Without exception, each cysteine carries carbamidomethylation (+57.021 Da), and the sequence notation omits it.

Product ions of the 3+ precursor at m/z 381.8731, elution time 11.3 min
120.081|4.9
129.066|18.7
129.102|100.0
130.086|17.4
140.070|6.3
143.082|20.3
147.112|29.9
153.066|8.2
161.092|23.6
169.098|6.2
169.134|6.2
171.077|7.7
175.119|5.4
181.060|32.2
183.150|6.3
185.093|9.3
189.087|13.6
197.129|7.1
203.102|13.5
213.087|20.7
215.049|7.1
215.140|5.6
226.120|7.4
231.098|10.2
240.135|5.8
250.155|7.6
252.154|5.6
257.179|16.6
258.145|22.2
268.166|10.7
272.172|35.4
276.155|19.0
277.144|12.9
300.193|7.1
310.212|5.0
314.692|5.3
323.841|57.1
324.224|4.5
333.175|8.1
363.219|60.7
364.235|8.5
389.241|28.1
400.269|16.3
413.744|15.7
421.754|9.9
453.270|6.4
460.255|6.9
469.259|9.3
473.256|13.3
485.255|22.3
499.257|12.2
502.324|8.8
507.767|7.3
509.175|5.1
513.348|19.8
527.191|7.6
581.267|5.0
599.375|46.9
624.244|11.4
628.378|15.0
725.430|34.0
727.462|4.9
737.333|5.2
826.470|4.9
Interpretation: STETPDIKPR
Confidence: secure, 99%
Other contenders: none in contention
Modifications: none
Formula: C48H82N14O18
Theoretical neutral mass: 1142.5932 Da
Precursor mass error: +3.8 ppm
Backbone bonds with an ion: 8 of 9
Neutral mass: 1142.597 Da
Stretches of unproven order: S1-T2
Fragment assignments: y(1) 175.12, y(2) 272.17, y(3) 400.27, y(4) 513.35, y(4)++ 257.18, y(5) 628.38, y(5)++ 314.69, y(6) 725.43, y(6)++ 363.22, y(7) 826.47, y(7)++ 413.74, b(2) 189.09, y(8)-H2O++ 469.26, b(2)-H2O 171.08, a(2) 161.09

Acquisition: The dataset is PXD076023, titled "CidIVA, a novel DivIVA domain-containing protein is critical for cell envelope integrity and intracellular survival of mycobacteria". Recorded for this sample: organism: Mycobacterium smegmatis; material: cell lysate immunoprecipitate; treatment: anti-FLAG pull-down; time: 12 h growth. The protein sample was treated with trypsin for digestion. Run on orbitrap, fragmented with HCD.